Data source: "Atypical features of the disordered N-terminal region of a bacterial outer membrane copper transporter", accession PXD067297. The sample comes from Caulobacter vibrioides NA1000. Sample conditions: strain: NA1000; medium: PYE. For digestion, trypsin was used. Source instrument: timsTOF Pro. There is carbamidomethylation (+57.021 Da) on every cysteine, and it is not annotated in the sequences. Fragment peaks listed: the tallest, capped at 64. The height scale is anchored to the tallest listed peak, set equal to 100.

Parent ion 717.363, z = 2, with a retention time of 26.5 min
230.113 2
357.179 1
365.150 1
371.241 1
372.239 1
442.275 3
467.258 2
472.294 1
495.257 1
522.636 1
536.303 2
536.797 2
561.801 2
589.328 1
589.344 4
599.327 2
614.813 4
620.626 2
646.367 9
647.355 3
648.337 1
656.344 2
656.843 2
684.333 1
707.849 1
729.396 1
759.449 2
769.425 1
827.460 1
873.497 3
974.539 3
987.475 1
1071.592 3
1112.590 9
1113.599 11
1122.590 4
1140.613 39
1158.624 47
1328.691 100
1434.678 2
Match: GSMSPTNIGFAPVR (near certain)
Elemental formula: C62H100N18O19S
Calculated monoisotopic mass: 1432.7133 Da
Share of listed intensity explained: 42%
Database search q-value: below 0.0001
Protein: TonB dependent receptor (CCNA_03615, A0A0H3CDK2)
Neutral mass: 1432.711 Da
Termini: one end was not made by the enzyme
Stretches of unproven order: G1-M3, P12-R14
Ions assigned: y11 1158.624, y11-H2O 1140.613, y6 646.367, y5 589.344, y8 873.497, y9 974.539, y4 442.275, y10 1071.592, y10++ 536.303, y7 759.449, y3 371.241